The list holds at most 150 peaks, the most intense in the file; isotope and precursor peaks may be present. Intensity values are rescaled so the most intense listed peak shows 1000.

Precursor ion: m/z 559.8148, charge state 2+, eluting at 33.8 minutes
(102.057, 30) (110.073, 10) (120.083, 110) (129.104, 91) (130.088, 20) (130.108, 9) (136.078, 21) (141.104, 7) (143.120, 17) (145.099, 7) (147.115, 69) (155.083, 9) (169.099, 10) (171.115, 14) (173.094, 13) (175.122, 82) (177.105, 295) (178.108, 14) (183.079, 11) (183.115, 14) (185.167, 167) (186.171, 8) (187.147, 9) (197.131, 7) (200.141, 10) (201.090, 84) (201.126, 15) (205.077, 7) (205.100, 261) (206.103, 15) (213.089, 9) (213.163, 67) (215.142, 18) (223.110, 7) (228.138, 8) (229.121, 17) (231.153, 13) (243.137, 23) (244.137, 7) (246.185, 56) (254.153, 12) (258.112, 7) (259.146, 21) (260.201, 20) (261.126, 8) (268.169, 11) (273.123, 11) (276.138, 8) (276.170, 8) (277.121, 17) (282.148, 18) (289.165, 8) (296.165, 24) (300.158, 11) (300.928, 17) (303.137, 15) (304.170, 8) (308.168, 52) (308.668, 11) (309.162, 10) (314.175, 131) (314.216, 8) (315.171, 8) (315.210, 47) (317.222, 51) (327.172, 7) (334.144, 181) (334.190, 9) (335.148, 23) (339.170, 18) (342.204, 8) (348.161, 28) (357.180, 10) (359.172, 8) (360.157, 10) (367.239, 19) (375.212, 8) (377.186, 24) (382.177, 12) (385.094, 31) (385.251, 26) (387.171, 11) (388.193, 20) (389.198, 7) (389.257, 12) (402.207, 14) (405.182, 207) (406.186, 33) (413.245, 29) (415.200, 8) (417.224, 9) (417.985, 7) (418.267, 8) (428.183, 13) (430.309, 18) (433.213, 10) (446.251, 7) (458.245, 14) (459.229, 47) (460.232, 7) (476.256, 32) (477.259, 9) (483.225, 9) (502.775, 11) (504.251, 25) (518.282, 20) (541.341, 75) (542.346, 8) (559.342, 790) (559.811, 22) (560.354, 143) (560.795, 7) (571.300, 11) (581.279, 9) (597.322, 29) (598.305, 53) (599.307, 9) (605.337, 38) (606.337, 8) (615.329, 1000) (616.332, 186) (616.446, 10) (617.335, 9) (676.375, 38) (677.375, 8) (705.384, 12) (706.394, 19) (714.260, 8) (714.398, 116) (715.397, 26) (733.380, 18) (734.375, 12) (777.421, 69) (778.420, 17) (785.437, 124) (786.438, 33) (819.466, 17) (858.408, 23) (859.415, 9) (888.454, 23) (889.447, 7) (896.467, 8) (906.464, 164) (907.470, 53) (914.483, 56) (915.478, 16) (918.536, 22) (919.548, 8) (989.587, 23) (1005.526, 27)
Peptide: IVETASEITR
Confidence in the match: probable
Elemental formula: C47H83N13O18
Theoretical neutral mass: 1117.5979 Da
Mass error: +15.3 ppm
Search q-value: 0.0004
Measured neutral mass: 1117.615 Da
Ions assigned: 102.057 -> E immonium, 175.122 -> y1, 185.167 -> a2, 186.171 -> a2 isotope, 213.163 -> b2, 259.146 -> y2-NH3, 276.170 -> y2, 314.216 -> a3, 342.204 -> b3, 389.257 -> y3, 559.811 -> prec++, 605.337 -> y5, 606.337 -> y5 isotope, 676.375 -> y6, 677.375 -> y6 isotope, 777.421 -> y7, 778.420 -> y7 isotope, 888.454 -> y8-H2O, 889.447 -> y8-NH3, 906.464 -> y8, 907.470 -> y8 isotope, 1005.526 -> y9
Likely co-fragmented peptide: GFEAVPTQNR (2+, m/z 559.79): 205.100 -> b2, 289.165 -> y2, 334.144 -> b3, 405.182 -> b4, 417.224 -> y3, 504.251 -> b5, 615.329 -> y5, 714.398 -> y6, 785.437 -> y7, 914.483 -> y8

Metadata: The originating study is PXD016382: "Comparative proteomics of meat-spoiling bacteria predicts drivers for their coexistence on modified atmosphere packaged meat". Experimental condition: material: bacterial cells; medium: meat simulation medium; time: exponential growth phase. Proteolysis was carried out with trypsin. The measurements used Q Exactive HF-X as the mass spectrometer and HCD for fragmentation.